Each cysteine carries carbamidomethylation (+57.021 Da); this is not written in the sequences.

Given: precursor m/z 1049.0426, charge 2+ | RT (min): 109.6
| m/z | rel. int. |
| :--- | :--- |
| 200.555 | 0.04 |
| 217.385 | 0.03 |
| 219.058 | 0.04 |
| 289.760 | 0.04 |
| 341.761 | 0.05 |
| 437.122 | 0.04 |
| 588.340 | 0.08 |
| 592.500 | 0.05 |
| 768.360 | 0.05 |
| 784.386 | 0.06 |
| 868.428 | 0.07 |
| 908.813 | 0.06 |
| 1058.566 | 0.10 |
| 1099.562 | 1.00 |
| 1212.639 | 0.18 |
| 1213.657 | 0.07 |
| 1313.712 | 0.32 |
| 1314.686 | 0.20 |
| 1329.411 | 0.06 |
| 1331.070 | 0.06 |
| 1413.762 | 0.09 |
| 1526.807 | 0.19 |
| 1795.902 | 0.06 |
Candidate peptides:
  GEGLDVNVTLPEGDISISGPK	90%
PTMs: none | Monoisotopic mass: 2096.0637 Da | Precursor mass error: +3.3 ppm | Cleavages seen: 5 of 20 | From protein: AHNAK nucleoprotein (Ahnak, E9Q616) | Location: 644-664 | Organism: Mus musculus | Residues whose order the peaks leave open: G1-V6, N7-V8, P11-I15, S16-K21
Fragment annotation:
588.340  y6
784.386  b8
1099.562  y11
1212.639  y12
1313.712  y13
1526.807  y15

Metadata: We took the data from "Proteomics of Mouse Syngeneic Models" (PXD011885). The sample was obtained from Mus musculus. Sample details: strain: 4T1; tumor type: breast cancer; extract: membrane-enriched fraction. Proteolytic enzyme: trypsin. Run on Q Exactive, fragmented with HCD.